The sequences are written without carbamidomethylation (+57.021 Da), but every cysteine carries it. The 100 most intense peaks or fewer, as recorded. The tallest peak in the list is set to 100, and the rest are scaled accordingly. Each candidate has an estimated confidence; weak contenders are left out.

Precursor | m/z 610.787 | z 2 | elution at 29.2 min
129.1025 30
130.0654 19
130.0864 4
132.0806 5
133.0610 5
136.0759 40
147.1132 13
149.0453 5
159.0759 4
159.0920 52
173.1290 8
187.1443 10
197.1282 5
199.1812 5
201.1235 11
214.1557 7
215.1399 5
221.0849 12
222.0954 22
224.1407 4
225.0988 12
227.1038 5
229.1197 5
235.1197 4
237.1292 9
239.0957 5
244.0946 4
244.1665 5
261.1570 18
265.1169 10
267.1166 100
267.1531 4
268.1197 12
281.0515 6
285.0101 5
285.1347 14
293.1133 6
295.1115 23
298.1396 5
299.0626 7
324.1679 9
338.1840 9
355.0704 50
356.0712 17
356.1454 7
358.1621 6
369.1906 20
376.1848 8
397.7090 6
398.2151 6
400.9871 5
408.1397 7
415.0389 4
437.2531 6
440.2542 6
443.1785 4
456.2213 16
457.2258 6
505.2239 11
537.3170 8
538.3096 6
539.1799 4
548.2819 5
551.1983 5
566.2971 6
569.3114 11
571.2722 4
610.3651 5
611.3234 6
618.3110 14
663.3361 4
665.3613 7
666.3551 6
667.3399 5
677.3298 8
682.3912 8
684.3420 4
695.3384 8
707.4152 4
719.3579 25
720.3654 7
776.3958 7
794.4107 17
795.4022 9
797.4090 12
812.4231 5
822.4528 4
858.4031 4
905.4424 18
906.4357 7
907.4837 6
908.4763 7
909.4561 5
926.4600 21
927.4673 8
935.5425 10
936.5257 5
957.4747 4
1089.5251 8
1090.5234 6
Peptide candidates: {"MYEDILSHVN": "firm, 99%"}
PTMs: none | Explained intensity: 33% | Cleavages seen: 8 of 9 | Termini: one end was not made by the enzyme
What each peak is:
267.1166: a2
136.0759: immonium Y
295.1115: b2
926.4600: y8
369.1906: y3
456.2213: y4
268.1197: a2 iso1
797.4090: y7
569.3114: y5
338.1840: int LSH
324.1679: int SHV
927.4673: y8 iso1
682.3912: y6
1089.5251: y9
665.3613: y6-NH3
408.1397: int YED
358.1621: int EDI
437.2531: int LSHV
457.2258: y4 iso1
1090.5234: y9 iso1
133.0610: y1
539.1799: b4

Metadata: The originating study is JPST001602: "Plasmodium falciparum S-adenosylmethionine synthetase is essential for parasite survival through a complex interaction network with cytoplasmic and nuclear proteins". Experimental condition: organism: Plasmodium falciparum; strain: NF54; extract: streptavidin pull-down of biotinylated proteins; method: nanoLC-MS/MS Orbitrap Exploris 480 DDA positive mode. The digesting enzyme was trypsin. Peptide fragmentation: HCD.